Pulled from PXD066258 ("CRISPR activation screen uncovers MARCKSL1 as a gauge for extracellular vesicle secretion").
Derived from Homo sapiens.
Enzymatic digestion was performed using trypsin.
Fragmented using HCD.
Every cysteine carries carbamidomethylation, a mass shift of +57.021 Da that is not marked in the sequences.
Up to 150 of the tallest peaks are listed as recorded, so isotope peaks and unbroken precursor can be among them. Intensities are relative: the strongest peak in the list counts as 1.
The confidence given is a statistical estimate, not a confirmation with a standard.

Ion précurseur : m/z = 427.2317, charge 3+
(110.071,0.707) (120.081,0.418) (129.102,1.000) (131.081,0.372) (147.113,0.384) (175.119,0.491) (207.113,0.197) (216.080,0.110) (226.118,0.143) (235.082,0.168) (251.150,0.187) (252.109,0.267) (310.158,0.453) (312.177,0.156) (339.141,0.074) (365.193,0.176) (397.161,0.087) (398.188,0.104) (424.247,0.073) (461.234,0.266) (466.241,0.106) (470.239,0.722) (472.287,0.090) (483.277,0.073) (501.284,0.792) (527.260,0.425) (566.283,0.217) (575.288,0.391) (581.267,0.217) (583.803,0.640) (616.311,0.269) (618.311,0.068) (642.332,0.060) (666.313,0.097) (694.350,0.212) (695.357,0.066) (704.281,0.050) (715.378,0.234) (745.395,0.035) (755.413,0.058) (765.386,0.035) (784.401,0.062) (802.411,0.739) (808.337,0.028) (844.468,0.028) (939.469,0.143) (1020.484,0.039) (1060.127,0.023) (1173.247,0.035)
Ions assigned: 110.071 immonium H, 129.102 y1-H2O, 147.113 y1, 252.109 int. NH, 339.141 int. NHS, 365.193 int. LNH, 461.234 y6-H2O++, 470.239 y6++, 483.277 y2-H2O, 501.284 y2, 527.260 y7++, 575.288 y8-NH3++, 583.803 y8++, 616.311 y3, 715.378 y4, 784.401 y5-H2O, 802.411 y5, 939.469 y6
Candidate: ILNHSVDK[Biotin]K, 75% / IINHSVDK[Biotin]K, 15%